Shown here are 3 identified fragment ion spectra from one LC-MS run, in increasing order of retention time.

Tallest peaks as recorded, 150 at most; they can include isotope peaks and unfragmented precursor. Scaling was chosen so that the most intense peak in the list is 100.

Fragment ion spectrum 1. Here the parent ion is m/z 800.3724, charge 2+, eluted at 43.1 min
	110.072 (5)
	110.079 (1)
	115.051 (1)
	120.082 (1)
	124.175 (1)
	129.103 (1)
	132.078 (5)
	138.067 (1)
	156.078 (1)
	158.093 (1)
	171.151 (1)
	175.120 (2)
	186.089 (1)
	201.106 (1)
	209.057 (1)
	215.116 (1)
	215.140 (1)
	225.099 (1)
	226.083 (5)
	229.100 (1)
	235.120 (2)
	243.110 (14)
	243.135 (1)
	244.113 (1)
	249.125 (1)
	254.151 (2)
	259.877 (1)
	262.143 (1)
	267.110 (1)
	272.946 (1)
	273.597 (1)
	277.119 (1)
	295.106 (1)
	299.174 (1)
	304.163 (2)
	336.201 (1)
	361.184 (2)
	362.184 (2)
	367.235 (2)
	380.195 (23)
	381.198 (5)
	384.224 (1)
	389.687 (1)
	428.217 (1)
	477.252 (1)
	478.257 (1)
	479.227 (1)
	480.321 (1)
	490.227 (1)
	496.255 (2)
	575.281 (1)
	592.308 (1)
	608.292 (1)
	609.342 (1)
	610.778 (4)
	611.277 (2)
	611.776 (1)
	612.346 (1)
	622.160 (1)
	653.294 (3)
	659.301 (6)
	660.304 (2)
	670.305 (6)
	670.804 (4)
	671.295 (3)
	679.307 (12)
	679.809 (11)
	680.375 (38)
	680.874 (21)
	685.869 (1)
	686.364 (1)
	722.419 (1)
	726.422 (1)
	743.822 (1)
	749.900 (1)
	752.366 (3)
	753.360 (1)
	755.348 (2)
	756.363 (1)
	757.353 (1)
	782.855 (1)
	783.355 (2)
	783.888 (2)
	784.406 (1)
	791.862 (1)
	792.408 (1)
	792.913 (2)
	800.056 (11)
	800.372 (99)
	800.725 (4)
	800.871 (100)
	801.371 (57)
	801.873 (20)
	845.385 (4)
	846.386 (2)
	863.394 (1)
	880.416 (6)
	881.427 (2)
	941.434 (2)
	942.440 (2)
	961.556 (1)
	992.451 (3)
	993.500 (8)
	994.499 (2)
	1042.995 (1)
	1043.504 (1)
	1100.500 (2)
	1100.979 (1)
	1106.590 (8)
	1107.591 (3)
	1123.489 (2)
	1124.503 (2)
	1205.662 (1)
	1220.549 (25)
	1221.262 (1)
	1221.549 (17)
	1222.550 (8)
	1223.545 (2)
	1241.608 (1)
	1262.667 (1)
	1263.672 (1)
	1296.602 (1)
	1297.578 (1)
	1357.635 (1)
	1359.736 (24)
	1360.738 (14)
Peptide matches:
  LEHPMFWPEEER (confidence 99%)
Precursor error: +7.2 ppm
Cleavages seen: 9 of 11
Protein: N-lysine methyltransferase SETD6 (SETD6, Q8TBK2)
Organism: Homo sapiens
Assignments:
- H immonium, 110.072
- F immonium, 120.082
- y1-17, 158.093
- y1, 175.120
- a2, 215.140
- b2, 243.135
- y2, 304.163
- b3-18, 362.184
- b3, 380.195
- b3 iso1, 381.198
- b4, 477.252
- b5, 608.292
- y9(2+), 610.778
- y9(2+) iso1, 611.277
- y9(2+) iso2, 611.776
- y5, 659.301
- y5 iso1, 660.304
- y10-18(2+), 670.305
- y10-18(2+) iso1, 670.804
- y10(2+), 679.307
- y10(2+) iso1, 679.809
- y11(2+), 743.822
- b6, 755.348
- precursor-17(2+), 791.862
- precursor(2+), 800.372
- precursor(2+) iso1, 800.871
- precursor(2+) iso2, 801.371
- precursor(2+) iso3, 801.873
- y6, 845.385
- y6 iso1, 846.386
- b7, 941.434
- b7 iso1, 942.440
- y7, 992.451
- y8, 1123.489
- y9, 1220.549
- y9 iso1, 1221.549
- y9 iso2, 1222.550
- y9 iso3, 1223.545

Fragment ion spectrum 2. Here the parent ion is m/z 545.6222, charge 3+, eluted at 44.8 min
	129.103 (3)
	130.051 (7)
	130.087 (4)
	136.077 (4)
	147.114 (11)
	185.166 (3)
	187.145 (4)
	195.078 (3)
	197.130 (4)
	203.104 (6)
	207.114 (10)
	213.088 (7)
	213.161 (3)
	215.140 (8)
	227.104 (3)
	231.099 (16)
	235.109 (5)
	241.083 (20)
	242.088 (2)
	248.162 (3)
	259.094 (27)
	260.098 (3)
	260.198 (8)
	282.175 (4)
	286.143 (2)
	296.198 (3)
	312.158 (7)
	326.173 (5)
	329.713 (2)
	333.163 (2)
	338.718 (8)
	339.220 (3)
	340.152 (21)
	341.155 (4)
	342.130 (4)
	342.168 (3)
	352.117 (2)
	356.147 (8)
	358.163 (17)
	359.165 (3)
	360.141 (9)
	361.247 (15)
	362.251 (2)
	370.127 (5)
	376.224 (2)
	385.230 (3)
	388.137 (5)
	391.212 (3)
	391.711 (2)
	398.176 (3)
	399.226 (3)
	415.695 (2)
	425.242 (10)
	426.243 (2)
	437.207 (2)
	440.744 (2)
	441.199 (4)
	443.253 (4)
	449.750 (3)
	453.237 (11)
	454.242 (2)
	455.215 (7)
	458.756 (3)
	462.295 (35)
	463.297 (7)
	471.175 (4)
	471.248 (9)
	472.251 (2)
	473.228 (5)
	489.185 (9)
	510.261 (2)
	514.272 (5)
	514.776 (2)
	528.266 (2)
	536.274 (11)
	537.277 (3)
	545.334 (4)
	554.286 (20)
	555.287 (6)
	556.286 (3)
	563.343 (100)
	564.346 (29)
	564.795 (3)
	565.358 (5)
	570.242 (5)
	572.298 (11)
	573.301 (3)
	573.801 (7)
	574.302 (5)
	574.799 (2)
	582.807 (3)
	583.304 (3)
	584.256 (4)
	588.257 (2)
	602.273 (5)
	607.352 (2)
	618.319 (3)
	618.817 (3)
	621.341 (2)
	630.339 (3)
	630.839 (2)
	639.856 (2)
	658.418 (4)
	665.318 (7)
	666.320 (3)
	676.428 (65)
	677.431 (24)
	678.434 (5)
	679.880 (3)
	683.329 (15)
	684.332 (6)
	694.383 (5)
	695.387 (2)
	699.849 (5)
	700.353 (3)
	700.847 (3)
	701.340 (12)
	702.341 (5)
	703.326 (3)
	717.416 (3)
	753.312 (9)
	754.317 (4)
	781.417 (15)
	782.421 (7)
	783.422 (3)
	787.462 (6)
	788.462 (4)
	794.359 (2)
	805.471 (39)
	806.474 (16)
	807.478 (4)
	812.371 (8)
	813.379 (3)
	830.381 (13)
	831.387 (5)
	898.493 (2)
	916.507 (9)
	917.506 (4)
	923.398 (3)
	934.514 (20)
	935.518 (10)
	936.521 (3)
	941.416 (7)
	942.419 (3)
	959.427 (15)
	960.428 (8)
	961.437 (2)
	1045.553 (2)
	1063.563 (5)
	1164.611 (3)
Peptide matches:
  EEVLTEEELTTTLK (confidence 99%)
Precursor error: +9.1 ppm
Cleavages seen: 12 of 13
Protein: N-lysine methyltransferase SETD6 (SETD6, Q8TBK2)
Organism: Homo sapiens
Assignments:
- y1-18, 129.103
- y1-17, 130.087
- y1, 147.114
- internal VL-28, 185.166
- internal LT-28, 187.145
- internal LT-18, 197.130
- internal TT, 203.104
- internal VL, 213.161
- internal LT, 215.140
- a2, 231.099
- b2-18, 241.083
- b2-18 iso1, 242.088
- b2, 259.094
- b2 iso1, 260.098
- y2, 260.198
- y5(2+), 282.175
- y6-18(2+), 329.713
- y6(2+), 338.718
- y6(2+) iso1, 339.220
- b3-18, 340.152
- b3-18 iso1, 341.155
- internal TEE-18, 342.130
- b3, 358.163
- b3 iso1, 359.165
- internal TEE, 360.141
- y3, 361.247
- y3 iso1, 362.251
- internal EEE-18, 370.127
- internal EEE, 388.137
- a4, 443.253
- b4-18, 453.237
- b4-18 iso1, 454.242
- y8-18(2+), 458.756
- y4, 462.295
- y4 iso1, 463.297
- b4, 471.248
- b4 iso1, 472.251
- internal LTEE, 473.228
- internal TEEE, 489.185
- b5-18, 554.286
- b5-18 iso1, 555.287
- b5-18 iso2, 556.286
- y5, 563.343
- y5 iso1, 564.346
- b5, 572.298
- b5 iso1, 573.301
- y10-18(2+), 573.801
- y10-18(2+) iso1, 574.302
- y10-18(2+) iso2, 574.799
- y10(2+), 582.807
- y10(2+) iso1, 583.304
- y11-18(2+), 630.339
- y11-18(2+) iso1, 630.839
- y6-18, 658.418
- y6, 676.428
- y6 iso1, 677.431
- y6 iso2, 678.434
- y12-18(2+), 679.880
- b6-18, 683.329
- b6-18 iso1, 684.332
- b6, 701.340
- b6 iso1, 702.341
- y7-18, 787.462
- y7-18 iso1, 788.462
- y7, 805.471
- y7 iso1, 806.474
- y7 iso2, 807.478
- b7-18, 812.371
- b7-18 iso1, 813.379
- b7, 830.381
- b7 iso1, 831.387
- y8-18, 916.507
- y8-18 iso1, 917.506
- y8, 934.514
- y8 iso1, 935.518
- y8 iso2, 936.521
- b8-18, 941.416
- b8-18 iso1, 942.419
- b8, 959.427
- b8 iso1, 960.428
- b8 iso2, 961.437
- y9-18, 1045.553
- y9, 1063.563
- y10, 1164.611

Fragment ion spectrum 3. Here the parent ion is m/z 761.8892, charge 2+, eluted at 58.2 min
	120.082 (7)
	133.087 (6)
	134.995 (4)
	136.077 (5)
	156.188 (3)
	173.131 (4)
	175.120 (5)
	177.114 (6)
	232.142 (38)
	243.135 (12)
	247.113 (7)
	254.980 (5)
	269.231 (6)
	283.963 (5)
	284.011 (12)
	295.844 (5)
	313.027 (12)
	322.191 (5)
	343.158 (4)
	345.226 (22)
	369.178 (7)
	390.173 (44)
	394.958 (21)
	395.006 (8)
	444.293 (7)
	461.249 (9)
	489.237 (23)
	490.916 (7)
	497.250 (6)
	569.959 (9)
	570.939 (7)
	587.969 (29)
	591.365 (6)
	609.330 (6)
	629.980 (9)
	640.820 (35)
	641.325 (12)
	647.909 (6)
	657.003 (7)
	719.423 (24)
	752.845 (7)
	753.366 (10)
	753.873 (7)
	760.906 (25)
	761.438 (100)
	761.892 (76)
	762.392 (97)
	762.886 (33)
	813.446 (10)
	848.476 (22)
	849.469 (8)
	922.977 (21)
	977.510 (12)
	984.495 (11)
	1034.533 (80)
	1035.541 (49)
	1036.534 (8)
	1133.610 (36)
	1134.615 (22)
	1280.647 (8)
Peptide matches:
  LEM(+15.99)VGEEGAFVIGR (confidence 99%)
Precursor error: +9.3 ppm
Cleavages seen: 11 of 13
Protein: N-lysine methyltransferase SETD6 (SETD6, Q8TBK2)
Organism: Homo sapiens
Assignments:
- F immonium, 120.082
- y1, 175.120
- y2, 232.142
- b2, 243.135
- internal M(+15.99)V, 247.113
- y3, 345.226
- b3, 390.173
- y4, 444.293
- a4, 461.249
- b4, 489.237
- y5, 591.365
- y12(2+), 640.820
- y12(2+) iso1, 641.325
- y7, 719.423
- precursor-17(2+), 753.366
- precursor-17(2+) iso1, 753.873
- y8, 848.476
- y9, 977.510
- y10, 1034.533
- y10 iso1, 1035.541
- y11, 1133.610
- y11 iso1, 1134.615
- y12, 1280.647

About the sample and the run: The specimen is from Homo sapiens. Enzyme used for proteolysis: trypsin. Which fragmentation method? HCD.